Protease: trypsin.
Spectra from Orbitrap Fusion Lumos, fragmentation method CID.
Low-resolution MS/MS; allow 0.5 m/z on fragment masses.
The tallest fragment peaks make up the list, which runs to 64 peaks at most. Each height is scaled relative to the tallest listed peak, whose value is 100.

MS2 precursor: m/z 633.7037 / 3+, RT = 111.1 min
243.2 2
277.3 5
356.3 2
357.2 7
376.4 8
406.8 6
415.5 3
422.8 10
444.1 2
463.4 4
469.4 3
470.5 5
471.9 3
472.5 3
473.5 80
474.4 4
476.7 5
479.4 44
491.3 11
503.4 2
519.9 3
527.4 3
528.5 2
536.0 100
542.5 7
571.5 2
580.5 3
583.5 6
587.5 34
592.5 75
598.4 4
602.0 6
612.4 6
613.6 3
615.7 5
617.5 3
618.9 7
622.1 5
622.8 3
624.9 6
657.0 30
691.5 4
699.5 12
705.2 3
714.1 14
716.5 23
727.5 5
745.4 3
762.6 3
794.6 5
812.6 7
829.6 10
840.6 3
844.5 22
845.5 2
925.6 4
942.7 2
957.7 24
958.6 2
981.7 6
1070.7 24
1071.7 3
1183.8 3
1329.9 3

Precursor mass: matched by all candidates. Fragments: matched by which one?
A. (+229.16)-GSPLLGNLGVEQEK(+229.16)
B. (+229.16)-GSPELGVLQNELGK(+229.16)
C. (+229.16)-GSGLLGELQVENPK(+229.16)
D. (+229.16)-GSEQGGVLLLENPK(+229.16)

D - (+229.16)-GSEQGGVLLLENPK(+229.16). Matched b and y ions stand at 4 for A, 1 for B, 10 for C and 15 for D.

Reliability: secure
Peaks accounted for: 536.0 (b_9++), 473.5 (y_2), 592.5 (b_10++), 479.4 (b_8++), 587.5 (y_3), 657.0 (b_11++), 957.7 (b_8), 1070.7 (b_9), 716.5 (y_4), 844.5 (b_7), 714.1 (b_12++), 422.8 (b_7++), 829.6 (y_5), 376.4 (y_1), 812.6 (y_5-NH3), 583.5 (b_10-H2O++), 727.5 (b_6-H2O), 925.6 (y_6-NH3), 474.4 (y_2 13C), 745.4 (b_6), 762.6 (b_13++), 1183.8 (b_10), 415.5 (y_5++), 471.9 (y_6++), 1071.7 (b_9 13C), 958.6 (b_8 13C), 942.7 (y_6), 503.4 (b_3), 845.5 (b_7 13C)